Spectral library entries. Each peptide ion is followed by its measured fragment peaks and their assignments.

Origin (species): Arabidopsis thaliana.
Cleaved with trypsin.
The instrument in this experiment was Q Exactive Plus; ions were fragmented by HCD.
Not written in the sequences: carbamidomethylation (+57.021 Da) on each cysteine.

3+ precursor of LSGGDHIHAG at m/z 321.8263
110.072 100 H immonium
117.066 27
128.107 29
129.102 71
145.061 32
147.077 38 y2
147.113 14
173.129 30 a2
199.108 20
201.123 9 b2
209.104 16
226.155 19
227.102 15
244.166 37
251.150 20
266.635 9
267.643 12 y5++
284.135 44 y3
292.165 9
295.146 22
309.143 17
310.114 18 internal GDH
315.202 17
338.662 21
352.659 13
353.667 12 y7++
367.136 16 internal GGDH
370.201 12
381.214 14
382.177 13 y8++
426.172 10
436.157 9
452.226 11
454.168 21
459.175 8
480.221 14
539.255 10 a6
567.253 14 b6
617.278 11
664.366 11
Probability: 99%